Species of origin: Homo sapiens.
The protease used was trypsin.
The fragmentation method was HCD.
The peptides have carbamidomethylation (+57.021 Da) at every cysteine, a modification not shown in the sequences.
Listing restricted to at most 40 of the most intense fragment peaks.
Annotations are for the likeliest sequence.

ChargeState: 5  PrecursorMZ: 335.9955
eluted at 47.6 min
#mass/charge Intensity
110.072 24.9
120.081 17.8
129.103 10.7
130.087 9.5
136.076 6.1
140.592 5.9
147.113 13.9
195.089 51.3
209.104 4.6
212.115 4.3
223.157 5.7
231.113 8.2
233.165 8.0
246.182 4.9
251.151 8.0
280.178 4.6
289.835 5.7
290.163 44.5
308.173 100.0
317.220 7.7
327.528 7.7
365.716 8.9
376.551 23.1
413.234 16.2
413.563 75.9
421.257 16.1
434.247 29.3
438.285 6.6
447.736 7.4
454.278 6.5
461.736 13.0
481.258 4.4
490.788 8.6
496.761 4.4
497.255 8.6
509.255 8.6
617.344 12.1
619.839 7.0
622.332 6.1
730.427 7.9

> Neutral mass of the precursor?
M = (m/z − 1.00728) × 5 = 1674.941 Da.

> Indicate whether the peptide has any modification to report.
Negative.

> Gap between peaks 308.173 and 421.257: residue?
The distance between the peaks is 113.084, which fits the residue mass of leucine or isoleucine (L/I), 113.084.

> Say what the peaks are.
y(1)+ +K 147.113
y(2)+ +V 246.182
y(3)+ +A 317.220
y(4)+ +H 454.278
y(5)+ +Y 617.344
y(6)+ +I 730.427
y(6)++ 365.716
y(7)++ +H 434.247
y(7)+++ 289.835
y(8)++ +L 490.788
y(8)+++ 327.528
y(9)+++ +F 376.551
b(2)+ +HG 195.089
b(3)+ +I 308.173
b(4)+ +L 421.257
y(1)-H2O+ 129.103
y(1)-NH3+ 130.087
y(10)-NH3++ 619.839
b(3)-H2O+ 290.163
a(3)+ 280.178
int(HA) 209.104
int(LH-CO) 223.157
int(LH) 251.151
imm. H 110.072
imm. F 120.081
imm. Y 136.076

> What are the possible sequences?
HGILQFLHIYHAVK (99%)

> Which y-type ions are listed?
y1, y2, y3, y4, y5, y6, y7, y8 and y9.

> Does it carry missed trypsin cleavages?
No, none.

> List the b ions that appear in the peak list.
b2, b3 and b4.

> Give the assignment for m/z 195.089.
The peak at m/z 195.089 is the ion b(2)+, which here means the first 2 residues (HG), charge 1+.